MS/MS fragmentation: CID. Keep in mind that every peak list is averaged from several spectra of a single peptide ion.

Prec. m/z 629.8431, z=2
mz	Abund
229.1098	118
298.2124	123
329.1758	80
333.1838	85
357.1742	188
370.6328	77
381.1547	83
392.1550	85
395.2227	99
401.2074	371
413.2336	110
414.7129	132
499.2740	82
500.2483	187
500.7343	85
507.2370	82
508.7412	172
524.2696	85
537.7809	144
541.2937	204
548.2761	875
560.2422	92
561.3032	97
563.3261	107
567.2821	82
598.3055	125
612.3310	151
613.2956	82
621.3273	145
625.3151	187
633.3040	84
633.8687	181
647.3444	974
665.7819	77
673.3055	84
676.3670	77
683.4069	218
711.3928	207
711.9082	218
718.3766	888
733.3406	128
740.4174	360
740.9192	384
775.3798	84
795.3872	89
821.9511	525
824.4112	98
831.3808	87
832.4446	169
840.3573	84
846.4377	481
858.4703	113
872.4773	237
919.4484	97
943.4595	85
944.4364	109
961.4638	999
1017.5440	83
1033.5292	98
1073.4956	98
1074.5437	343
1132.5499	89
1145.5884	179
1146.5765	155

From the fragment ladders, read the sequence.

With a charge of 2+, the precursor at m/z 629.8431 amounts to 1257.672 Da as a neutral molecule.

Starting from water plus a proton (19.018), the y series reads from the C-terminus:
y ion 401.2074: +382.1896 = an unassigned stretch
y ion 548.2761: +147.0687 = F
y ion 647.3444: +99.0683 = V
y ion 718.3766: +71.0322 = A
y ion 846.4377: +128.0611 = Q
y ion 961.4638: +115.0261 = D
y ion 1074.5437: +113.0799 = L/I
y ion 1145.5884: +71.0447 = A
MH+ minus the last y ion: 113.09 = L/I

For the b series, read from the N-terminus and start from a proton (1.007):
b ion 298.2124: +297.2051 = an unassigned stretch
b ion 413.2336: +115.0212 = D
b ion 541.2937: +128.0601 = Q
b ion 612.3310: +71.0373 = A
b ion 711.3928: +99.0618 = V
b ion 858.4703: +147.0775 = F
Subtract the last b ion from the whole peptide (MH+, less water): 382.20 = an unassigned stretch

These steps get as far as LALDQAVF<gap 382.1896>, leaving the gaps open. Each L may be isoleucine.

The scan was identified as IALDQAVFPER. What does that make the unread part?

382.1896: PER, 382.196 by calculation
Calculated mass 1257.672 Da; observed 1257.672 Da.

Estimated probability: 0.99
Explained peaks: y8 (961.4638) | y5 (647.3444) | y6 (718.3766) | y4 (548.2761) | y7 (846.4377) | y3 (401.2074) | y9 (1074.5437) | a7 (683.4069) | b7 (711.3928) | b5 (541.2937) | int LDQ (357.1742) | y10 (1145.5884) | y10 isotope (1146.5765) | b6 (612.3310) | parent-NH3^2 (621.3273) | y9^2 (537.7809) | y7-H2O^2 (414.7129) | b3 (298.2124) | b8 (858.4703) | b4 (413.2336) | y8-NH3 (944.4364) | b4-H2O (395.2227) | b5-NH3 (524.2696) | y8-H2O (943.4595)